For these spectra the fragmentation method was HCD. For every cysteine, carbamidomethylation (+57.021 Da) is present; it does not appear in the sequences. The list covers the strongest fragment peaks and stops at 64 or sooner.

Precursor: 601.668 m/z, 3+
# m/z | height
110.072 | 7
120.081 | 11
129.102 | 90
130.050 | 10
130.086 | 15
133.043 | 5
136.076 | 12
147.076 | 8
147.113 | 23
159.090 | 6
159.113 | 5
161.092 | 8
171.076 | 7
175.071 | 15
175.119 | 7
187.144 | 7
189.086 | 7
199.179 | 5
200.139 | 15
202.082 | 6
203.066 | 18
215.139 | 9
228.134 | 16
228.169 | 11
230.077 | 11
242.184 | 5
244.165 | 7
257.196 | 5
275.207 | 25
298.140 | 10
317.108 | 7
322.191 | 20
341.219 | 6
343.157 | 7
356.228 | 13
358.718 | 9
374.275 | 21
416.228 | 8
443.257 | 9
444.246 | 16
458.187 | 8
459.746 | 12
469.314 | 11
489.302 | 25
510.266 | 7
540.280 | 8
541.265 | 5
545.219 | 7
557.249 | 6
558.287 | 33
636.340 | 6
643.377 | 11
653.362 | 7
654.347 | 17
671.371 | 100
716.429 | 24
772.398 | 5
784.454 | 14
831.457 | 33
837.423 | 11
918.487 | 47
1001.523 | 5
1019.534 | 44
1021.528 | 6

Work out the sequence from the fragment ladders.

Precursor m/z 601.668 at 3+ works out to 1801.982 Da neutral mass.

Take water plus a proton (19.018) as the start and read the y series from the C-terminus:
y1 147.113: +128.095 = K
y2 275.207: +128.094 = K
y3 374.275: +99.068 = V
y4 489.302: +115.027 = D
y6 716.429: +227.127 = a gap consistent with A + R, or L/I + N, or Q + V
y7 831.457: +115.028 = tentatively D
y8 918.487: +87.030 = S
y9 1019.534: +101.047 = T
Beyond the last y ion, up to the whole peptide (MH+): 783.46 = a gap, left open

Beginning at a proton (1.007), read the b ions from the N-terminus:
b2 203.066: +202.059 = a gap consistent with A + M, or D + S
b4 444.246: +241.180 = a gap consistent with K + L/I
b5 558.287: +114.041 = N
b6 671.371: +113.084 = L/I
b7 784.454: +113.083 = L/I

Putting the steps together: (202.059 Da)(241.180 Da)NLLTS(115.028 Da)(227.127 Da)DVKK. This is not a full sequence. Leu and Ile weigh the same, so both are written L.

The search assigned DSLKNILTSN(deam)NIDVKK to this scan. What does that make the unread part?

DS weighs 202.059, for the gap of 202.059.
LK weighs 241.179, for the gap of 241.180.
N(deam) weighs 115.027, for the gap of 115.028.
NI weighs 227.127, for the gap of 227.127.
Calculated mass 1801.979 Da; observed 1801.982 Da.

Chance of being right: 0.99
Ion assignments: y_1 147.113, y_2 275.207, y_3 374.275, y_4 489.302, y_6 716.429, y_6^2+ 358.718, y_7 831.457, y_7^2+ 416.228, y_8 918.487, y_8^2+ 459.746, y_9 1019.534, y_9^2+ 510.266, b_2 203.066, b_4 444.246, b_5 558.287, b_6 671.371, b_7 784.454, b_8^2+ 443.257, y_1-18 129.102, y_1-17 130.086, y_2-18 257.196, y_9-18 1001.523, b_3-18 298.140, b_5-18 540.280, b_5-17 541.265, b_6-18 653.362, b_6-17 654.347, a_2 175.071, a_6 643.377, TS-28 internal 161.092, TS-18 internal 171.076, LT-28 internal 187.144, TS internal 189.086, NI-28 internal 200.139, N(deam)N-28 internal 202.082, LT internal 215.139, NI internal 228.134, VK internal 228.169, N(deam)N internal 230.077, LK internal 242.184, SN(deam)N internal 317.108, NIL internal 341.219, LKN internal 356.228, N(deam)NID internal 458.187, LKNI internal 469.314